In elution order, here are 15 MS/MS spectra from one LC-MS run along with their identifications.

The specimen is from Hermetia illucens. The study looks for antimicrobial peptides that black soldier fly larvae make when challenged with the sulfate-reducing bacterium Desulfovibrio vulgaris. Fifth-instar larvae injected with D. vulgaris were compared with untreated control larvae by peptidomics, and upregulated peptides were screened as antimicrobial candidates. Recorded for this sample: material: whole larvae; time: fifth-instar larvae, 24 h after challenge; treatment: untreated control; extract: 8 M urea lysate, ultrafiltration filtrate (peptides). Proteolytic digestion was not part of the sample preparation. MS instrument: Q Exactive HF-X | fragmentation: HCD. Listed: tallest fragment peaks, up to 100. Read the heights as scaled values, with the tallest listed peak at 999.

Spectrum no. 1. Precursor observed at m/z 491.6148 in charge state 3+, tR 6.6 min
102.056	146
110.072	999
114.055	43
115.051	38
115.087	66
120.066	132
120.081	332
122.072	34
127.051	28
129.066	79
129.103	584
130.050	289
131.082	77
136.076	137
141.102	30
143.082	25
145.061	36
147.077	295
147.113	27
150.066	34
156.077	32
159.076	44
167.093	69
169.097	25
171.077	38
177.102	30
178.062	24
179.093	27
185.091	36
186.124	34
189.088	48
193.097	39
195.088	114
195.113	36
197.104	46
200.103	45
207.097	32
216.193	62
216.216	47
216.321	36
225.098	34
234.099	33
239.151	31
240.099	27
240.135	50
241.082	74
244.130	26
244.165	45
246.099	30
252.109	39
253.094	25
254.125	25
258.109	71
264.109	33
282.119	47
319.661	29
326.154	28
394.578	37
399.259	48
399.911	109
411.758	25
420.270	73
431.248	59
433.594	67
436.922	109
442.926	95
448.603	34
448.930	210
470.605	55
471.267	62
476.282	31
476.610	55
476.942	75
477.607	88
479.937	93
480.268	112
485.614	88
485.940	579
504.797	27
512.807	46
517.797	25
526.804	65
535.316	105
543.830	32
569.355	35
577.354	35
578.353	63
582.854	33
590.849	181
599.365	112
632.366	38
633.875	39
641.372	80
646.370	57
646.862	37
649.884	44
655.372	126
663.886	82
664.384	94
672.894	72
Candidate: SAVRRLRETKEQ (strong, 90%)
Peak labels:
immonium E 102.056
y_1-H2O 129.066
y_1-NH3 130.050
a_2 131.082
y_1 147.077
b_2 159.076
b_3-H2O 240.135
y_4-H2O 2+ 244.130
y_2-H2O 258.109
b_7-NH3 2+ 411.758
b_7 2+ 420.270
b_8-NH3 2+ 476.282
prec-H2O 3+ 485.614
prec-NH3 3+ 485.940
b_9-NH3 2+ 526.804
b_9 2+ 535.316
b_10-NH3 2+ 590.849
b_10 2+ 599.365
b_11-NH3 2+ 655.372
b_11 2+ 663.886
b_11 2+ M+1 664.384

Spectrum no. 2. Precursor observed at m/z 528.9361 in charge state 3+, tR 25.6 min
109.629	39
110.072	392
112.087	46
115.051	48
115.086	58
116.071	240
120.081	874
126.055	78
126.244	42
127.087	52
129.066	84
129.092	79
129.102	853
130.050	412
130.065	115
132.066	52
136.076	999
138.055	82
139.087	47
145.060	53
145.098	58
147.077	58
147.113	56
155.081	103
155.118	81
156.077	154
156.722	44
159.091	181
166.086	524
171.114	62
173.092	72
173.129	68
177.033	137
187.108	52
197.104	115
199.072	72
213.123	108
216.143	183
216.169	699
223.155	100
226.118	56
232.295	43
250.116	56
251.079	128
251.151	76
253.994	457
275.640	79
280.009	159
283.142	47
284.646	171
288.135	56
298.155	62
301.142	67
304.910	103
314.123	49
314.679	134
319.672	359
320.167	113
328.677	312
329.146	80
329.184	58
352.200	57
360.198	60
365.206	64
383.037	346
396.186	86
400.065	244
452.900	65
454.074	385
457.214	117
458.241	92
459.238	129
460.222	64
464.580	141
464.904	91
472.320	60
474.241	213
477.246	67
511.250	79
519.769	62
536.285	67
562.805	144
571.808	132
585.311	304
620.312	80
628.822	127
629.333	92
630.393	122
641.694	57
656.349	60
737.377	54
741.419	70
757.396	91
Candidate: GRENKATWKANYF (very strong, 99%)
Peak labels:
immonium R-NH3 112.087
immonium F 120.081
immonium Y 136.076
immonium W 159.091
y_1 166.086
b_2-NH3 197.104
b_5-NH3 2+ 284.646
b_6-H2O 2+ 319.672
b_6-NH3 2+ 320.167
b_6 2+ 328.677
y_2 329.146
b_4 457.214
int KANY 477.246
b_9 2+ 536.285
b_10-H2O 2+ 562.805
b_10 2+ 571.808
b_5 585.311
b_11-NH3 2+ 620.312
b_11 2+ 628.822
b_6 656.349
b_7 757.396

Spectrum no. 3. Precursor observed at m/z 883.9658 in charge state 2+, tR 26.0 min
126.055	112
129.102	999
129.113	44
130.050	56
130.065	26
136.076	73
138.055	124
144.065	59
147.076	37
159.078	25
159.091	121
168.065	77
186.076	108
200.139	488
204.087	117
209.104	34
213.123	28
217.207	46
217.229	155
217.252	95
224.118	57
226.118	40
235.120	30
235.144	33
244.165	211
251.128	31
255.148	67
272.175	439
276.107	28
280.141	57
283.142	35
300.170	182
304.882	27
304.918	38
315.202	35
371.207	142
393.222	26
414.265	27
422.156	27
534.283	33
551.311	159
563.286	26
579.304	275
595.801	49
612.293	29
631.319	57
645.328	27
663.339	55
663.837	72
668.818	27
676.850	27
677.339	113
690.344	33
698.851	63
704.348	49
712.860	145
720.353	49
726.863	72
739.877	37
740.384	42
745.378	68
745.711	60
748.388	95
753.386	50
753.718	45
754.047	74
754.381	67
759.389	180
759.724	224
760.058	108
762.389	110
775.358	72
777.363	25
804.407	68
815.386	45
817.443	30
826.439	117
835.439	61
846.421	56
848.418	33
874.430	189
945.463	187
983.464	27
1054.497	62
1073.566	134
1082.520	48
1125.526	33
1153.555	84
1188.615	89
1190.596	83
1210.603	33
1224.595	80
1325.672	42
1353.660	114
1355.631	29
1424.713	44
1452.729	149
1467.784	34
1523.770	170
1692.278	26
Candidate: WIAAHPQKEEYVAKP (very strong, 99%)
Peak labels:
immonium Y 136.076
immonium W 159.091
y_2 244.165
a_2 272.175
int AAH 280.141
b_2 300.170
y_3 315.202
b_3 371.207
int IAAH 393.222
y_4 414.265
int EEY 422.156
a_5 551.311
b_5 579.304
b_10 2+ 595.801
y_11 2+ 663.339
y_11 2+ M+1 663.837
b_11-NH3 2+ 668.818
b_11 2+ 677.339
y_12-NH3 2+ 690.344
y_12 2+ 698.851
b_12 2+ 726.863
b_13-H2O 2+ 753.386
b_13 2+ 762.389
int PQKEEY 775.358
b_7 804.407
b_14-H2O 2+ 817.443
b_14 2+ 826.439
y_9-H2O 1073.566
y_10 1188.615
b_10 1190.596
y_11 1325.672
b_11 1353.660
b_12 1452.729
y_13 1467.784
b_13 1523.770

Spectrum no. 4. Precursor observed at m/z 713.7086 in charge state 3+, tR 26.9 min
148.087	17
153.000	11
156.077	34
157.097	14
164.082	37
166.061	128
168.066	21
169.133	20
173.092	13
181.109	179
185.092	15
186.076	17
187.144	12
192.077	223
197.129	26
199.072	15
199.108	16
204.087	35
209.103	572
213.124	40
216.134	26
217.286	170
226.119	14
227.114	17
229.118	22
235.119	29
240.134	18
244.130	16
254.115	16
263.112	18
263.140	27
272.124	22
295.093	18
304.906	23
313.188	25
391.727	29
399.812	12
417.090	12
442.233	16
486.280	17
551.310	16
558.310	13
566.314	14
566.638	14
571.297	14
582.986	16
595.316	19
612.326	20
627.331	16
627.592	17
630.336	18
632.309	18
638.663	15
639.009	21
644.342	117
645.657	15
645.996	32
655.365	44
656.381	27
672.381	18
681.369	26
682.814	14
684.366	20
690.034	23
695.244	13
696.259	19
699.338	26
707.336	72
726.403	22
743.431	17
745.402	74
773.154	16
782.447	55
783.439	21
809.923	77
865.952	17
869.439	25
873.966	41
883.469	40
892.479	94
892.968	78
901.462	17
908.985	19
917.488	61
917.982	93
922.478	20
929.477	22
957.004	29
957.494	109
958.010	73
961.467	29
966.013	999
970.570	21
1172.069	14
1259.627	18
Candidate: AHPSKEQYVEQVAPPRRF (very strong, 99%)
Peak labels:
int PS-CO 157.097
a_2 181.109
int PS 185.092
b_2 209.103
int SK 216.134
int VE 229.118
int HP 235.119
int YV 263.140
int PSK 313.188
int PSKE 442.233
y_4-NH3 558.310
b_6-H2O 632.309
y_16 3+ 644.342
y_5-NH3 655.365
y_11 2+ 681.369
y_17 3+ 690.034
y_6-NH3 726.403
y_6 743.431
y_12 2+ 745.402
y_13 2+ 809.923
y_14 2+ 873.966
y_15-NH3 2+ 908.985
y_15 2+ 917.488
y_15 2+ M+1 917.982
y_16-H2O 2+ 957.004
y_16-NH3 2+ 957.494
y_16 2+ 966.013
y_8 970.570

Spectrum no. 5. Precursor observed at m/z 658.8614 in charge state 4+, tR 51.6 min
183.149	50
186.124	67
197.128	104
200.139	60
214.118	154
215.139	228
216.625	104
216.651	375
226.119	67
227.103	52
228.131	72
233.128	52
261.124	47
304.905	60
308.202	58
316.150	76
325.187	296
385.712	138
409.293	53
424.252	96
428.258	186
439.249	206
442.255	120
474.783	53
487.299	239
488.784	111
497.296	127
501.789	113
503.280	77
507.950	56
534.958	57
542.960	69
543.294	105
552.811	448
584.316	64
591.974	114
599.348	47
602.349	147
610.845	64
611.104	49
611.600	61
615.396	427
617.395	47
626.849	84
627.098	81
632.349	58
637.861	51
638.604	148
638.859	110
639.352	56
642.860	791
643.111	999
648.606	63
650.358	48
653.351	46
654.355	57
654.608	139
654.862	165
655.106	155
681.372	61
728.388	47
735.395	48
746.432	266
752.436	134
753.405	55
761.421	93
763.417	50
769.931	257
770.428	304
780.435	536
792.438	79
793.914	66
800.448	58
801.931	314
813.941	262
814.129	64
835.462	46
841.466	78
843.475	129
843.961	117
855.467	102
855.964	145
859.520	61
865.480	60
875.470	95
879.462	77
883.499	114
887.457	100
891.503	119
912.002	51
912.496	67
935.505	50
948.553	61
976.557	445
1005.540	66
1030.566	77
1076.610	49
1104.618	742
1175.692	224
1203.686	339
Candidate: [Acetyl]-SGKDRLAIFPSRGAQM[Oxidation]LMKARLQ (strong, 90%)
Peak labels:
y_5 2+ 308.202
b_7 2+ 385.712
b_8 2+ 442.255
y_4 487.299
y_14 3+ 534.958
b_15 3+ 542.960
b_15 3+ M+1 543.294
b_16 3+ 591.974
y_5 615.396
prec-CH4SO 4+ 642.860
prec-CH4SO 4+ M+1 643.111
prec-H2O 4+ 654.355
prec-NH3 4+ 654.608
prec-NH3 4+ M+1 654.862
b_6-H2O 681.372
y_6 746.432
y_13 2+ 753.405
y_14-CH4SO 2+ 769.931
y_14-CH4SO 2+ M+1 770.428
y_14 2+ 801.931
b_15 2+ 813.941
y_7 859.520
b_8-H2O 865.480
y_15 2+ 875.470
b_8 883.499
b_16 2+ 887.457
b_9 1030.566

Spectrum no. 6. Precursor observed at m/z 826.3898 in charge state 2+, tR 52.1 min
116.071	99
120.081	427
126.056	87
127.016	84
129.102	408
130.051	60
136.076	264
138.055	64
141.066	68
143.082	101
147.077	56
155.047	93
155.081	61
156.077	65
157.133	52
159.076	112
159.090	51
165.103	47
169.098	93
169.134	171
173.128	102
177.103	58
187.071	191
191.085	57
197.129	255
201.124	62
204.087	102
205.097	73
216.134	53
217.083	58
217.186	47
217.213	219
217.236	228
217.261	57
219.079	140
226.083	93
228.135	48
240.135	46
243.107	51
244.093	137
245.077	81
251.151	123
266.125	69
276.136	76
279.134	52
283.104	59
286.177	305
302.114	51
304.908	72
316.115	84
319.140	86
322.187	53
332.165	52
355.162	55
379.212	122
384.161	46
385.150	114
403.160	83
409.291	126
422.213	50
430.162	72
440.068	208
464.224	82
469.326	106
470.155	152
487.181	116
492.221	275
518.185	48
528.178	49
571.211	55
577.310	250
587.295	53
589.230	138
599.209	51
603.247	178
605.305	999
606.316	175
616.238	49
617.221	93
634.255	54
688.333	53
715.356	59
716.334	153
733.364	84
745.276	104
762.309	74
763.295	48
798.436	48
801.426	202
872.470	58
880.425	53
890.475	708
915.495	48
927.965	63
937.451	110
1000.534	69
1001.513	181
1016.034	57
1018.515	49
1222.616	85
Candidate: ADENGFQPEGAHLPVA (strong, 90%)
Peak labels:
immonium F 120.081
a_2 159.076
b_2 187.071
int GAH 266.125
y_3 286.177
b_3 316.115
int NGF 319.140
int AHL 322.187
int QPE 355.162
int GAHL 379.212
b_4 430.162
b_5-NH3 470.155
b_5 487.181
int PEGAH 492.221
int PEGAHL 605.305
b_6-H2O 616.238
b_6-NH3 617.221
b_6 634.255
y_14 2+ 733.364
b_7-NH3 745.276
b_7 762.309
y_9-H2O 872.470
y_9 890.475
y_10-H2O 1000.534
y_10-NH3 1001.513
y_10 1018.515
y_12 1222.616

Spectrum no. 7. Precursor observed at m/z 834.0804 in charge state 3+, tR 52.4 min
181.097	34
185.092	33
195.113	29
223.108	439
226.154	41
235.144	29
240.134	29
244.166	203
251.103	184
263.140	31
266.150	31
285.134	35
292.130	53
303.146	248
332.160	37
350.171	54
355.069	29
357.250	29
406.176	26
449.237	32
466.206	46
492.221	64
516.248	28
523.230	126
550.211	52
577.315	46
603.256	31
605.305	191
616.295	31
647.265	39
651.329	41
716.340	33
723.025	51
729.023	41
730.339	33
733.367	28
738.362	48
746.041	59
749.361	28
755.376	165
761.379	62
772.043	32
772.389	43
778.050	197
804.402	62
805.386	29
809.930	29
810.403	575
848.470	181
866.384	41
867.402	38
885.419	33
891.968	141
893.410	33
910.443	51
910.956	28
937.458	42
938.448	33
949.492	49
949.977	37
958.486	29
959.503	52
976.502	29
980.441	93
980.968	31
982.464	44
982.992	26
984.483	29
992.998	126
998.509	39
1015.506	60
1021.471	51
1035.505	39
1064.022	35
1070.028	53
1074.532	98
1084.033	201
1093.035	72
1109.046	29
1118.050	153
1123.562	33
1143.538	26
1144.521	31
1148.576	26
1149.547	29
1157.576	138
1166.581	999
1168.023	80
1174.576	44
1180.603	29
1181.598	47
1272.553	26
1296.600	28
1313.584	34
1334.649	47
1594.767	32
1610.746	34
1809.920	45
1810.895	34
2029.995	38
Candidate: APPSYSDLGKQSRDIFSKGYHF (very strong, 99%)
Peak labels:
b_3 266.150
y_2-H2O 285.134
y_2 303.146
y_3 466.206
b_5 516.248
y_4 523.230
int PSYSD 550.211
b_12 2+ 616.295
int PPSYSD 647.265
y_5 651.329
y_6 738.362
y_20 3+ 778.050
y_21 3+ 810.403
y_7-H2O 867.402
y_7 885.419
y_15 2+ 891.968
y_16 2+ 949.492
y_17-NH3 2+ 984.483
y_17 2+ 992.998
y_8 998.509
y_18 2+ 1074.532
y_19-H2O 2+ 1109.046
y_19 2+ 1118.050
y_20-H2O 2+ 1157.576
y_20 2+ 1166.581

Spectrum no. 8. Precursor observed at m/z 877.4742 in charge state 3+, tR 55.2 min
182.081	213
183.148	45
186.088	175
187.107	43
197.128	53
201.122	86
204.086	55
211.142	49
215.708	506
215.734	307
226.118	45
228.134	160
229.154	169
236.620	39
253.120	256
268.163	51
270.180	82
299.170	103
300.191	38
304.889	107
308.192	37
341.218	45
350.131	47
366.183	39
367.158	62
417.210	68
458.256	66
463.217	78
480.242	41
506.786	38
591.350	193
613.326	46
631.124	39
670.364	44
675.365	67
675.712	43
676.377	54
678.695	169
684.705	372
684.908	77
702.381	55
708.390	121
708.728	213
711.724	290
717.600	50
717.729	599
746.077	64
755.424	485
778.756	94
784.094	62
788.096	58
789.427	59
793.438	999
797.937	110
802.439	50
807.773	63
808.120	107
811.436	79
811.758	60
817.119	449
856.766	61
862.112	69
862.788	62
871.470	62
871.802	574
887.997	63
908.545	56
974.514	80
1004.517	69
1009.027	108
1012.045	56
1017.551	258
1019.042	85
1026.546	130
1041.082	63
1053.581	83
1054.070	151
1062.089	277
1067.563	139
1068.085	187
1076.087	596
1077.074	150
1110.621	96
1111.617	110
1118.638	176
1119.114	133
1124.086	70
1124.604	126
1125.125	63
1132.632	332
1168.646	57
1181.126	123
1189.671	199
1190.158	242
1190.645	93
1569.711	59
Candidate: RARSVTPFPVTRPEPVSSSVLNAY (strong, 90%)
Peak labels:
y_1 182.081
y_2 253.120
int LNA 299.170
int SVL 300.191
y_3-NH3 350.131
y_3 367.158
b_8 2+ 458.256
y_4-NH3 463.217
y_4 480.242
b_9 2+ 506.786
b_12-NH3 2+ 676.377
b_12 2+ 684.908
b_14-NH3 2+ 789.427
b_14 2+ 797.937
prec-H2O 3+ 871.470
prec-NH3 3+ 871.802
b_18-NH3 2+ 974.514
b_19-H2O 2+ 1017.551
b_19 2+ 1026.546
b_20-NH3 2+ 1067.563
b_20 2+ 1076.087
b_10 1111.617
y_21 2+ 1124.086
b_21 2+ 1132.632
b_22-NH3 2+ 1181.126
b_22 2+ 1189.671

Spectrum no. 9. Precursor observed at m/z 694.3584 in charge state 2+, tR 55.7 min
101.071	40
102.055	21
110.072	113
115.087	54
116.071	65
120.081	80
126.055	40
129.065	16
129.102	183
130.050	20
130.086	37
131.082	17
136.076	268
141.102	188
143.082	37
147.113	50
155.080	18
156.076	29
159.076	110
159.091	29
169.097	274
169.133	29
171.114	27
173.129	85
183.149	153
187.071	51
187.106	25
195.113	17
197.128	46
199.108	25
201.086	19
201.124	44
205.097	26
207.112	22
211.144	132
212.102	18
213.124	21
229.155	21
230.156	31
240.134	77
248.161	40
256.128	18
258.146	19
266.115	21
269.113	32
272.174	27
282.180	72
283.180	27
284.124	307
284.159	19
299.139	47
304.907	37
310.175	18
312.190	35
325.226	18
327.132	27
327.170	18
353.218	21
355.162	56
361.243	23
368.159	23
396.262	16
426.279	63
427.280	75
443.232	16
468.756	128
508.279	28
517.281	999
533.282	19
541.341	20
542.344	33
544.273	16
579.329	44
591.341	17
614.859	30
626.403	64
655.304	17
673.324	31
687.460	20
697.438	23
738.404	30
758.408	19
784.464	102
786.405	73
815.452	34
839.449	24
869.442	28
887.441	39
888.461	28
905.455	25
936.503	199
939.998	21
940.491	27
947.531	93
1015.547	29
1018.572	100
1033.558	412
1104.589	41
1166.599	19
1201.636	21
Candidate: DAPAPPTFTELTK (very strong, 99%)
Peak labels:
immonium E 102.055
immonium F 120.081
y_1-H2O 129.102
y_1-NH3 130.086
int AP-CO 141.102
y_1 147.113
a_2 159.076
int AP 169.097
int PT-CO 171.114
b_2 187.071
int PP 195.113
int PT 199.108
int APA 240.134
y_2 248.161
a_3 256.128
b_3-H2O 266.115
b_3 284.124
b_4 355.162
y_3 361.243
int PPTF 443.232
y_8 2+ 468.756
y_9-H2O 2+ 508.279
y_9 2+ 517.281
int PPTFT 544.273
y_5 591.341
int PPTFTE 673.324
y_6 738.404
y_7 839.449
y_8 936.503
y_9-H2O 1015.547
y_9 1033.558
y_10 1104.589
y_11 1201.636

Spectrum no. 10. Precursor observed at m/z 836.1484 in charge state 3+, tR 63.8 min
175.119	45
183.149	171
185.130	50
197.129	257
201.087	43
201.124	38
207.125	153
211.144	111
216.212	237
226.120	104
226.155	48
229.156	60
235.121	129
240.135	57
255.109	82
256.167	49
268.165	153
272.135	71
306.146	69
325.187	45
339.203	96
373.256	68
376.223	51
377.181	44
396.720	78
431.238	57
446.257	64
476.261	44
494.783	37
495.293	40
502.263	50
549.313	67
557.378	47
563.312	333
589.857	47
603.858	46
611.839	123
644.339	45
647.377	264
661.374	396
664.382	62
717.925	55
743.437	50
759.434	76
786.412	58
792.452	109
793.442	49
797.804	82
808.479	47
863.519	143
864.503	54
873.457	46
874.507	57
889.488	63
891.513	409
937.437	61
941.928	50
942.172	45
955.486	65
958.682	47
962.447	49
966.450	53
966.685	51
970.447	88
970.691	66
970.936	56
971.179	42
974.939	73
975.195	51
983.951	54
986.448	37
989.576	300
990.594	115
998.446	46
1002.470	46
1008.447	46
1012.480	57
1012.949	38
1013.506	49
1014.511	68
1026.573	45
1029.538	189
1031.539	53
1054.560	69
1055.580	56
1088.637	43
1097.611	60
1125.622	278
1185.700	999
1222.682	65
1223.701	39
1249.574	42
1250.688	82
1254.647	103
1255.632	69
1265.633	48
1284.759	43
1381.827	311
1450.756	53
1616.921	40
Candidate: DRPVPVQVPHPVPVPVERPVPVP (very strong, 99%)
Peak labels:
y_2-H2O 197.129
int PH-CO 207.125
b_4-NH3 2+ 226.120
int PH 235.121
b_2-NH3 255.109
b_2 272.135
int PVQ 325.187
b_7 2+ 396.720
int VPHP 431.238
b_8 2+ 446.257
b_9 2+ 494.783
y_9 2+ 495.293
b_10 2+ 563.312
b_11 2+ 611.839
y_6-NH3 647.377
b_12 2+ 661.374
b_6 664.382
b_14 2+ 759.434
b_7 792.452
y_7 793.442
y_22 3+ 797.804
y_15 2+ 808.479
y_8-H2O 874.507
b_8 891.513
y_9 989.576
y_10 1088.637
b_10 1125.622
y_11 1185.700
b_11 1222.682
y_12 1284.759
y_13 1381.827

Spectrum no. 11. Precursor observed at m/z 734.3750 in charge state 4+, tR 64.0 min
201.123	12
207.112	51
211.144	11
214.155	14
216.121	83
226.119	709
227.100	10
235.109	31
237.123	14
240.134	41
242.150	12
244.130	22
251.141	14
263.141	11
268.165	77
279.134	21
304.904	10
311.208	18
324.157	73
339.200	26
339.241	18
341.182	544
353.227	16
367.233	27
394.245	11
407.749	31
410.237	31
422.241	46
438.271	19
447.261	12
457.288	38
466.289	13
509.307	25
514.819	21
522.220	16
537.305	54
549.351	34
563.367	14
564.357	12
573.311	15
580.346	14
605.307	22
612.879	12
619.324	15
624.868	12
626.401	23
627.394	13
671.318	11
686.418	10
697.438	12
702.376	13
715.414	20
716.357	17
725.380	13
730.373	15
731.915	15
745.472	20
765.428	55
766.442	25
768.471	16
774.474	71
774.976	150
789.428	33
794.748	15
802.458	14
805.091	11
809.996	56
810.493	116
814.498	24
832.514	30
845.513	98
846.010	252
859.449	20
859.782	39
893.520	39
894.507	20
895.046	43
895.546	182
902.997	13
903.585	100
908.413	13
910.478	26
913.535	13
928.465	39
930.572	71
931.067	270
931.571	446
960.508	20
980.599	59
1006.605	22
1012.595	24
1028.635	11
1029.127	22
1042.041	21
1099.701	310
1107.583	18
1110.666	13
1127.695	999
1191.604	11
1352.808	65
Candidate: DDKYTTKYDNLDVDEILKSDRLFK (strong, 90%)
Peak labels:
y_7 2+ 447.261
b_4 522.220
y_4 563.367
y_10 2+ 624.868
y_12 2+ 731.915
y_6 765.428
y_13 2+ 789.428
y_20 3+ 805.091
y_21 3+ 859.449
y_21 3+ M+1 859.782
y_7 893.520
y_15 2+ 902.997
b_15 2+ 908.413
y_16 2+ 960.508
y_8 1006.605
y_17 2+ 1042.041

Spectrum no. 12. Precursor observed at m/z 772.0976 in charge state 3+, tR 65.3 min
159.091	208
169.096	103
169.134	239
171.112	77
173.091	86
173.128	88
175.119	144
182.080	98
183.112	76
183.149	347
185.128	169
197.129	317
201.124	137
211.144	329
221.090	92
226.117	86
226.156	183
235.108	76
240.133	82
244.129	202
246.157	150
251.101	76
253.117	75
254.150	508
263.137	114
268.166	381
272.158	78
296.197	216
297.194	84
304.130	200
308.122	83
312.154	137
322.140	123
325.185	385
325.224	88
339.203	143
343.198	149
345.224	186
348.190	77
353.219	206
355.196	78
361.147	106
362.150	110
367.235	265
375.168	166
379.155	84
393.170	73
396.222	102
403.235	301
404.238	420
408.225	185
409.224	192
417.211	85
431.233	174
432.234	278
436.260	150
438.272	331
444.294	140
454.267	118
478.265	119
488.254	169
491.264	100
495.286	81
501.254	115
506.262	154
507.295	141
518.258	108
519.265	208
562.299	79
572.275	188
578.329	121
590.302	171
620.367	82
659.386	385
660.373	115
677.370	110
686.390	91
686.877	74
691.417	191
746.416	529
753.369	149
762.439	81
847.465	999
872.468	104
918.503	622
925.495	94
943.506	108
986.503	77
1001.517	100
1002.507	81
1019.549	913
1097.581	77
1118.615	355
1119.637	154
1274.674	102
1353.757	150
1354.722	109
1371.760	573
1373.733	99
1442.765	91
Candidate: LAYSAPVVAAPGVVTATSSQVVAR (very strong, 99%)
Peak labels:
y_1 175.119
b_2 185.128
int APG 226.117
int AAP 240.133
y_2 246.157
int PGV 254.150
int APV 268.166
int VTA 272.158
int PVV 296.197
int AYS-H2O 304.130
int AYS 322.140
int APGV 325.185
int VAAP 339.203
y_3 345.224
b_3 348.190
int PGVV 353.219
int SAPV 355.196
int APVV 367.235
b_4-H2O 417.211
int PVVAA 438.272
y_4 444.294
int PGVVT 454.267
a_5 478.265
b_5-H2O 488.254
b_5 506.262
y_6 659.386
y_14-H2O 2+ 677.370
y_14 2+ 686.390
y_7 746.416
y_8 847.465
y_9 918.503
y_10 1019.549
y_11 1118.615
y_14-H2O 1353.757
y_14-NH3 1354.722
y_14 1371.760

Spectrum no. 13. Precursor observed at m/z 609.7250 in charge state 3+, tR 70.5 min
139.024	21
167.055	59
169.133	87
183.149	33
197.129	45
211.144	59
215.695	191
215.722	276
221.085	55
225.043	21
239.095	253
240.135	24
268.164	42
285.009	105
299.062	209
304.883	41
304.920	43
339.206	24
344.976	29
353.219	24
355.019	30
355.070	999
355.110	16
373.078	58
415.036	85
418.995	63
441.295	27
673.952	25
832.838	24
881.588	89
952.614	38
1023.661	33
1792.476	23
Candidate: AAPVAAPILAAPAARLLLK (strong, 90%)
Peak labels:
b_3 240.135
b_4 339.206
y_8 2+ 441.295
y_13 2+ 673.952
y_8 881.588
y_9 952.614
y_10 1023.661

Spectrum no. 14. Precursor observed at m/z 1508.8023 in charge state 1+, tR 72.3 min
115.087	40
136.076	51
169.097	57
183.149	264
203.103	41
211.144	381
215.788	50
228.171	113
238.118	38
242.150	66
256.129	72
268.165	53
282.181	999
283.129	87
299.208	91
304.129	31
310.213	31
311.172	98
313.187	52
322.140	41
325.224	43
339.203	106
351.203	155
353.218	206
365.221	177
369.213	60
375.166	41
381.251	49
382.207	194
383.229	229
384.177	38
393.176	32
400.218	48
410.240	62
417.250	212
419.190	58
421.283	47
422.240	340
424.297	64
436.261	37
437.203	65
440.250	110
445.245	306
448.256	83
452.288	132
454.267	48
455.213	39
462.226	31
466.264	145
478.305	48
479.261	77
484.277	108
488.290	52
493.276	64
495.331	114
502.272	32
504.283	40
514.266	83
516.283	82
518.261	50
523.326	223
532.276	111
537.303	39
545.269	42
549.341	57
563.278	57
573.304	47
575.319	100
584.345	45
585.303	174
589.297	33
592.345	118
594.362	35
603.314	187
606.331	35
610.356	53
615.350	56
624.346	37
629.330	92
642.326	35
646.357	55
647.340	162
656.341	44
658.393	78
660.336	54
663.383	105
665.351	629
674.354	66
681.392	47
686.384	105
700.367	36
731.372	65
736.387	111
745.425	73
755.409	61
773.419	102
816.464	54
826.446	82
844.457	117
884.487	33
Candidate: GLAPLAYSAPLATTY (very strong, 99%)
Peak labels:
immonium Y 136.076
b_3 242.150
y_2 283.129
b_4 339.203
y_3 384.177
y_4-H2O 437.203
b_5 452.288
y_4 455.213
a_6 495.331
b_6 523.326
a_7 658.393
y_6 665.351
b_7 686.384
y_7 736.387
a_8 745.425
b_8-H2O 755.409
b_8 773.419
a_9 816.464
b_9-H2O 826.446
b_9 844.457

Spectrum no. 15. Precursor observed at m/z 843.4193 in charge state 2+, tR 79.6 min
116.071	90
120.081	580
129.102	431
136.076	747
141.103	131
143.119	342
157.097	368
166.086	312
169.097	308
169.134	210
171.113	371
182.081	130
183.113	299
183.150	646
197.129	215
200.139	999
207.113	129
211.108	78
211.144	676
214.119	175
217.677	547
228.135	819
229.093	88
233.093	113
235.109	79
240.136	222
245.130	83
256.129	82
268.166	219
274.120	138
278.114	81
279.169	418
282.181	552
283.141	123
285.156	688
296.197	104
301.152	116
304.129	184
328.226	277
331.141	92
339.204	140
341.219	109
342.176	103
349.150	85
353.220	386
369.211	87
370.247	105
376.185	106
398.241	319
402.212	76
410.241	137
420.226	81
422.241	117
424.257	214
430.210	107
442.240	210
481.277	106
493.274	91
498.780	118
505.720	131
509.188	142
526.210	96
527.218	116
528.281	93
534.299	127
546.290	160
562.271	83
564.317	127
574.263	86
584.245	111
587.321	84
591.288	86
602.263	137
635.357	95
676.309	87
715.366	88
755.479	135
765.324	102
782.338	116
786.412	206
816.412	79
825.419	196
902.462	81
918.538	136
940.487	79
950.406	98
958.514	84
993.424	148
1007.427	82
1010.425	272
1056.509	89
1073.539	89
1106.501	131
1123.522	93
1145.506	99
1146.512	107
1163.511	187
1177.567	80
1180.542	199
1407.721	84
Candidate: GVGSFGNYNNLGLNLF (very strong, 99%)
Peak labels:
immonium F 120.081
a_2 129.102
immonium Y 136.076
b_2 157.097
y_1 166.086
b_3 214.119
y_2 279.169
b_4-H2O 283.141
int NLG 285.156
b_4 301.152
int LNL 341.219
int NNL 342.176
int GSFG 349.150
y_3-NH3 376.185
int NLGL 398.241
b_5-H2O 430.210
y_5-NH3 546.290
b_7-NH3 602.263
b_8-NH3 765.324
b_8 782.338
b_10 1010.425
b_11-NH3 1106.501
b_11 1123.522
b_12-NH3 1163.511
b_12 1180.542